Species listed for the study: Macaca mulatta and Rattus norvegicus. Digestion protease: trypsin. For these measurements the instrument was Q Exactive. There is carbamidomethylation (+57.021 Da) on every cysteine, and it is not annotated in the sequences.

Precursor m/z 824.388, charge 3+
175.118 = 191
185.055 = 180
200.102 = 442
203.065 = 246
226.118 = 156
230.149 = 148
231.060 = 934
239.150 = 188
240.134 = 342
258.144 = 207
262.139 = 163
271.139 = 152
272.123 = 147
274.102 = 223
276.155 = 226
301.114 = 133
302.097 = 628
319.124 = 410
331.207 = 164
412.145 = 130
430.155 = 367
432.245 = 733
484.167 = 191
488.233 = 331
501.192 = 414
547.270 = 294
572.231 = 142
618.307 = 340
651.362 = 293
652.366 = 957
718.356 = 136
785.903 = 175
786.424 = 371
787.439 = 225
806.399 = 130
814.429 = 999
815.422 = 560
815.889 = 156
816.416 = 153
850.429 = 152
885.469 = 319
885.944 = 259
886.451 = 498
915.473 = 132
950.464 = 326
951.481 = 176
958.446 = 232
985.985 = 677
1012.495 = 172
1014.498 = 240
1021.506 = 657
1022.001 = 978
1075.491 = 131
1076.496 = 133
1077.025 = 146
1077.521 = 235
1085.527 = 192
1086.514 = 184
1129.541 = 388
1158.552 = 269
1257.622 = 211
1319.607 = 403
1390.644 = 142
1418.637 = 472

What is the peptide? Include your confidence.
{"DDAQAAEAEANKKDEAPVADGVEK": "99%"}

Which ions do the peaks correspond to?
* 276.16 = y2
* 432.25 = y4
* 547.27 = y5
* 618.31 = y6
* 814.43 = y8
* 885.47 = y9
* 1014.50 = y10
* 1129.54 = y11
* 1257.62 = y12
* 785.90 = y15²⁺
* 850.43 = y16²⁺
* 885.94 = y17²⁺
* 950.46 = y18²⁺
* 985.99 = y19²⁺
* 1021.51 = y20²⁺
* 1085.53 = y21²⁺
* 231.06 = b2
* 302.10 = b3
* 430.16 = b4
* 501.19 = b5
* 572.23 = b6
* 258.14 = y2-H2O
* 1012.50 = y20-H2O²⁺
* 1077.03 = y21-NH3²⁺
* 412.15 = b4-H2O
* 484.17 = b5-NH3
* 203.07 = a2
* 274.10 = a3
* 200.10 = internal AQ
* 271.14 = internal AQA
* 272.12 = internal AAE
* 886.45 = y17²⁺ iso1
* 1022.00 = y20²⁺ iso1
* 1077.52 = y21-NH3²⁺ iso1

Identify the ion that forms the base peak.
The identity of the m/z 814.429 peak is y8: the last 8 residues (PVADGVEK), charge 1+.

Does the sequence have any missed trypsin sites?
2, on the C-terminal side of K12 and K13.

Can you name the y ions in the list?
y2, y4, y5, y6, y8, y9, y10, y11, y12, y15, y16, y17, y18, y19, y20 and y21.

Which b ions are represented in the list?
b2, b3, b4, b5 and b6.